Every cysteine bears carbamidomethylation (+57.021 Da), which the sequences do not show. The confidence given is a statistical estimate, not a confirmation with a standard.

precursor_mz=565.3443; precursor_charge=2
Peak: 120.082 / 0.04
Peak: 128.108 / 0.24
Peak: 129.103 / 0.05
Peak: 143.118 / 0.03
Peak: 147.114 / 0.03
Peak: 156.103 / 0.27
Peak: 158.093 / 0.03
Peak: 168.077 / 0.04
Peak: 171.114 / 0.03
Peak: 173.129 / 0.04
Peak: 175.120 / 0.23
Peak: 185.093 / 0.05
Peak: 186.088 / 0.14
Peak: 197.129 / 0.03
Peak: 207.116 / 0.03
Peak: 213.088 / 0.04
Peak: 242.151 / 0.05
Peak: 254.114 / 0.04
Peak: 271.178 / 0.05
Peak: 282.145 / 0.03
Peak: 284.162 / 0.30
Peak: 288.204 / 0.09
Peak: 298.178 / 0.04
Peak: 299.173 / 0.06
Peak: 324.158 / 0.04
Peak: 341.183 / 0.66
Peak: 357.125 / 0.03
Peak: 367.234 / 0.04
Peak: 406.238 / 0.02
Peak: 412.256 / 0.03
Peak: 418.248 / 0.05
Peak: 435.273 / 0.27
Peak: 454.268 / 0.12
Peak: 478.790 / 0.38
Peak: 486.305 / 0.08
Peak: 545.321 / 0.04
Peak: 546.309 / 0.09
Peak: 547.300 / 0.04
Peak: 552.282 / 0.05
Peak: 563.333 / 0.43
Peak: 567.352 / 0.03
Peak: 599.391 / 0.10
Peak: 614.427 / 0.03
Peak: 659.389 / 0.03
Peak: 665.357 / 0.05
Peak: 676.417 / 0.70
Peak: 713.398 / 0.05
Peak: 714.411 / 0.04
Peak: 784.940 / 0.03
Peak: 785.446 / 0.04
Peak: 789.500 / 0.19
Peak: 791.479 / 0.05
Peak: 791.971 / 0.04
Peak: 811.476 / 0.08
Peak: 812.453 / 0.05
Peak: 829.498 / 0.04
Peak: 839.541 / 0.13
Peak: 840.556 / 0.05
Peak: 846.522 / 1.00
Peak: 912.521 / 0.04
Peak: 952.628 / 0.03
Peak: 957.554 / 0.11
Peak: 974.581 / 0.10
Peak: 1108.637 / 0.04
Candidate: [Acetyl]-LQGLLQFLR
Assignment confidence: 99%
Alternatives: none found
PTMs: acetylation on the N-terminus
Formula: C53H88N14O13
Precursor mass error: +7.5 ppm
Backbone bonds with an ion: 8 of 8
Source protein: Probable methyltransferase-like protein 25 (METTL25, Q8N6Q8)
Species: Homo sapiens
Precursor neutral mass: 1128.674 Da
Labelled peaks: 120.082 -> F immonium, 128.108 -> a1, 143.118 -> internal-GL-CO, 156.103 -> b1, 158.093 -> y1-NH3, 171.114 -> internal-GL, 175.120 -> y1, 186.088 -> internal-QG, 242.151 -> internal-LQ, 271.178 -> y2-NH3, 284.162 -> b2, 288.204 -> y2, 299.173 -> internal-QGL, 324.158 -> b3-NH3, 341.183 -> b3, 412.256 -> internal-QGLL, 418.248 -> y3-NH3, 435.273 -> y3, 454.268 -> b4, 545.321 -> y4-H2O, 546.309 -> y4-NH3, 563.333 -> y4, 567.352 -> b5, 659.389 -> y5-NH3, 676.417 -> y5, 789.500 -> y6, 829.498 -> y7-NH3, 846.522 -> y7, 957.554 -> y8-NH3, 974.581 -> y8

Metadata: This one is from Homo sapiens. The proteins underwent trypsin digestion. Fragmentation: HCD.